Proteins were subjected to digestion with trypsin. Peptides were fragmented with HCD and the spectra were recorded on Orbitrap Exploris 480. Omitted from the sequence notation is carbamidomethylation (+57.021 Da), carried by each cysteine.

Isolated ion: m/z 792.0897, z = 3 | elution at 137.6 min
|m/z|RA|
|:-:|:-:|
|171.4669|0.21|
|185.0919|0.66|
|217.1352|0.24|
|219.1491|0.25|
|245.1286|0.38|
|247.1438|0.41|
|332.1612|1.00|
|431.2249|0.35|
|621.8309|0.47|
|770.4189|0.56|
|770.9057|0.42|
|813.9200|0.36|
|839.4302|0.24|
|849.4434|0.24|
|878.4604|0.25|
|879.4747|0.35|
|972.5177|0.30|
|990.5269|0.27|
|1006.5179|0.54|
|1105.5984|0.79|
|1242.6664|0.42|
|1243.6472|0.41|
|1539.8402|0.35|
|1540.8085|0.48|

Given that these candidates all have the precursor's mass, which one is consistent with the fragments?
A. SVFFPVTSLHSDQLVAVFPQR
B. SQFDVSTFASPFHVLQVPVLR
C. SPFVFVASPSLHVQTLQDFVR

The answer is C, SPFVFVASPSLHVQTLQDFVR.

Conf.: firm, 99%
Marked peaks:
185.0919	b2
217.1352	internal PF-CO
219.1491	internal FV-CO
245.1286	internal PF
247.1438	internal FV
332.1612	b3
431.2249	b4
621.8309	y10²⁺
770.4189	y13²⁺
813.9200	y14²⁺
849.4434	y15²⁺
878.4604	y7
972.5177	y17²⁺
1006.5179	y8
1105.5984	y9
1242.6664	y10
1539.8402	y13